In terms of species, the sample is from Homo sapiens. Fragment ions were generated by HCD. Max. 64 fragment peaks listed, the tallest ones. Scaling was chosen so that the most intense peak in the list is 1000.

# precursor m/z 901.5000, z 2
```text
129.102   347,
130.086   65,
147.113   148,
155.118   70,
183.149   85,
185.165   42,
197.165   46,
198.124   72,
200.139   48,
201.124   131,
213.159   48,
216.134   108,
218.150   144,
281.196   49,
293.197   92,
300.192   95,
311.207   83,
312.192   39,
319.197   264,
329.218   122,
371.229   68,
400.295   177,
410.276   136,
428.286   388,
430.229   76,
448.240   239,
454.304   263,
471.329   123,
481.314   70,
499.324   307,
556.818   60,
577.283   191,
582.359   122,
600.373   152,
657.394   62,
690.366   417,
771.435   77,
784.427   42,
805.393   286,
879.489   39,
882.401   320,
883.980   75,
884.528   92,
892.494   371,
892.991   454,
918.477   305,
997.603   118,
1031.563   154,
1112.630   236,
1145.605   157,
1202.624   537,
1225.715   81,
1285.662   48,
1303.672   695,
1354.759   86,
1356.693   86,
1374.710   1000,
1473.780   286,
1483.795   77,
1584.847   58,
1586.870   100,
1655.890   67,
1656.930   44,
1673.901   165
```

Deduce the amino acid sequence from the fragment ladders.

The precursor sits at m/z 901.5000 with charge 2+, so the neutral mass is 1800.985 Da.

y series, C-terminal residue first, counted from water plus a proton (19.018):
y1 147.113: +128.095 = K
y2 218.150: +71.037 = A
y3 319.197: +101.047 = T
y4 448.240: +129.043 = E
y5 577.283: +129.043 = E
y6 690.366: +113.083 = L/I
y7 805.393: +115.027 = D
y8 918.477: +113.084 = L/I
y9 1031.563: +113.086 = L/I
y10 1145.605: +114.042 = N
y11 1202.624: +57.019 = G
y12 1303.672: +101.048 = T
y13 1374.710: +71.038 = A
y14 1473.780: +99.070 = V
y15 1586.870: +113.090 = L/I
y16 1673.901: +87.031 = S
From the end of the y ladder to the whole peptide (MH+): 128.09 = K

b-ion series, N-terminus onward, starting at 1.007 (a proton):
b2 216.134: +215.127 = a mass that would fit K + S
b3 329.218: +113.084 = L/I
b4 428.286: +99.068 = V
b5 499.324: +71.038 = A
b6 600.373: +101.049 = T
b7 657.394: +57.021 = G
b8 771.435: +114.041 = N
b9 884.528: +113.093 = L/I
b10 997.603: +113.075 = L/I
b11 1112.630: +115.027 = D
b12 1225.715: +113.085 = L/I
b13 1354.759: +129.044 = E
b14 1483.795: +129.036 = E
b15 1584.847: +101.052 = T
b16 1655.890: +71.043 = A
Difference between MH+ less water and the last b ion: 128.09 = K

The spectrum is assigned to KSLVATGNLLDLEETAK, calculated mass 1800.983 Da. Caveat: nothing in these steps tells L from I.

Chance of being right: 99%
Annotated peaks:
m/z 129.102: y1-H2O
m/z 130.086: y1-NH3
m/z 147.113: y1
m/z 185.165: internal LV-CO
m/z 198.124: b2-H2O
m/z 200.139: y2-H2O
m/z 201.124: y2-NH3
m/z 213.159: internal LV
m/z 216.134: b2
m/z 218.150: y2
m/z 300.192: internal SLV
m/z 311.207: b3-H2O
m/z 312.192: b3-NH3
m/z 319.197: y3
m/z 329.218: b3
m/z 371.229: internal SLVA
m/z 400.295: a4
m/z 410.276: b4-H2O
m/z 428.286: b4
m/z 430.229: y4-H2O
m/z 448.240: y4
m/z 471.329: a5
m/z 481.314: b5-H2O
m/z 499.324: b5
m/z 556.818: b11++
m/z 577.283: y5
m/z 582.359: b6-H2O
m/z 600.373: b6
m/z 657.394: b7
m/z 690.366: y6
m/z 771.435: b8
m/z 805.393: y7
m/z 884.528: b9
m/z 892.494: prec-H2O++
m/z 892.991: prec-NH3++
m/z 918.477: y8
m/z 997.603: b10
m/z 1031.563: y9
m/z 1112.630: b11
m/z 1145.605: y10
m/z 1202.624: y11
m/z 1225.715: b12
m/z 1285.662: y12-H2O
m/z 1303.672: y12
m/z 1354.759: b13
m/z 1356.693: y13-H2O
m/z 1374.710: y13
m/z 1473.780: y14
m/z 1483.795: b14
m/z 1584.847: b15
m/z 1586.870: y15
m/z 1655.890: b16
m/z 1673.901: y16